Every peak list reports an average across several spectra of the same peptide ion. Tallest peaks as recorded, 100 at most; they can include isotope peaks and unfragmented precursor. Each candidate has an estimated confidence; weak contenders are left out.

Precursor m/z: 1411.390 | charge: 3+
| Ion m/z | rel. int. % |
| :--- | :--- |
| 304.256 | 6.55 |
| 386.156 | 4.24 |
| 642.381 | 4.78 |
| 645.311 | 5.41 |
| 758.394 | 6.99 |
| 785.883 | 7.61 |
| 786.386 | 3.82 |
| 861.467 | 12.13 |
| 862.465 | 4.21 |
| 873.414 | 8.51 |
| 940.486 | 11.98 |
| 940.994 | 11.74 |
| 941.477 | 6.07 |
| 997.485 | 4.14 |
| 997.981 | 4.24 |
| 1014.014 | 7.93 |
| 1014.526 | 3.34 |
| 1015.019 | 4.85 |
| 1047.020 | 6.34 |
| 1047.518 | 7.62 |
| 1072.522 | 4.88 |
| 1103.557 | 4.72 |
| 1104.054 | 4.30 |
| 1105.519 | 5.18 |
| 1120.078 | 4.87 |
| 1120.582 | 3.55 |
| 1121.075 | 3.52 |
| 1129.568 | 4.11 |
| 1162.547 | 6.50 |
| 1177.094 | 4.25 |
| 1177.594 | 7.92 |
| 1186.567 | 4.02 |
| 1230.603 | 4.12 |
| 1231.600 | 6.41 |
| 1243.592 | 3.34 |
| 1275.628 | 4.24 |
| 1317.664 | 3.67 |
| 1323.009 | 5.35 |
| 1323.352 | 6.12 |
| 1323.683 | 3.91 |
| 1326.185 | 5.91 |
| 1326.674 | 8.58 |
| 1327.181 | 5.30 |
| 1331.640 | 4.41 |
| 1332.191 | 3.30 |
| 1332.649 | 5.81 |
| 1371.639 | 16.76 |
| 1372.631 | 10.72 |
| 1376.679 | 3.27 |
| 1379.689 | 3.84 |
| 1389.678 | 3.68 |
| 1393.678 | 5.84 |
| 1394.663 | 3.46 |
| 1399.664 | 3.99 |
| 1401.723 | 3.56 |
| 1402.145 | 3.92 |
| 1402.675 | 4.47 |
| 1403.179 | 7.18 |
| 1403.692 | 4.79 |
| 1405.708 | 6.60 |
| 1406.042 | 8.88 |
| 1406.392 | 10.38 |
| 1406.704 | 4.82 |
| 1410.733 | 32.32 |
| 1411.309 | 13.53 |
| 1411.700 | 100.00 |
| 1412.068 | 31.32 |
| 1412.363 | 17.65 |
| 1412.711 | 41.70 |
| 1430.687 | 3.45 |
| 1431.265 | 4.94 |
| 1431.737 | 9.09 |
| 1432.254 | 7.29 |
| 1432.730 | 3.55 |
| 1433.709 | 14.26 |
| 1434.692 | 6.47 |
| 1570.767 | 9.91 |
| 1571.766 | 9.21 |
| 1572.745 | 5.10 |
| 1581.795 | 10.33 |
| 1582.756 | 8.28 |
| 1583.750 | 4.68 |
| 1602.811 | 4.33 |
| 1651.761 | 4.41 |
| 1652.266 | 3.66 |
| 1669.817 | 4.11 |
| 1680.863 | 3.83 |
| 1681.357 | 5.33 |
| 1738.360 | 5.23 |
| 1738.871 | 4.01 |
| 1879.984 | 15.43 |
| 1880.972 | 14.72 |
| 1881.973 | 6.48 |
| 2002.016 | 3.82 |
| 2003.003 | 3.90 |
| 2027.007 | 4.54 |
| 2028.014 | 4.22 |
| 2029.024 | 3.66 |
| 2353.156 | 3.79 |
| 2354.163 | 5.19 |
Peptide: HEHQLIDAQNGQPLPTVDVIFPIVHGTLGEDGSLQGMLR
ID confidence: 99%
Next best: none close
Modified residues: none | Elemental formula: C186H295N53O58S | Intensity explained: 48% | Order taken from the database: H1-L5, A8-Q9, P13-L14, P15-V17, P22-I23, E30-D31, G32-R39
Annotated peaks:
1371.639 b12
1879.984 y18
1880.972 y18 M+1
1433.709 y14
861.467 y8
940.486 y18++
940.994 y18++ M+1
1372.631 b12 M+1
1406.392 parent-NH3+++ M+2
1581.795 b14
1570.767 y15
1571.766 y15 M+1
1406.042 parent-NH3+++ M+1
1326.674 y25++ M+1
873.414 b7
1014.014 y19++
1177.594 y22++
1047.518 b19++ M+1
785.883 y15++
758.394 b6
1405.708 parent-NH3+++
1162.547 y11
1881.973 y18 M+2
1434.692 y14 M+1
1047.020 b19++
1326.185 y25++
645.311 b5
1327.181 y25++ M+2
2354.163 b21 M+1
1105.519 y10
1572.745 y15 M+2
1431.265 y27++
1072.522 b9
1120.078 y21++
1015.019 y19++ M+2
1406.704 parent-NH3+++ M+3
1103.557 b20++
2027.007 y19
1104.054 b20++ M+1
1177.094 b21++
386.156 b3-H2O
997.981 b18++ M+1
1275.628 y12
2028.014 y19 M+1
862.465 y8 M+1
997.485 b18++
1669.817 y16
1186.567 b10
786.386 y15++ M+1
2353.156 b21
1317.664 y25-NH3++
2029.024 y19 M+2
1120.582 y21++ M+1
1121.075 y21++ M+2
1014.526 y19++ M+1
1243.592 b11
1376.679 y13

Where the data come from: The sample was obtained from Escherichia coli. Precursors were fragmented using HCD.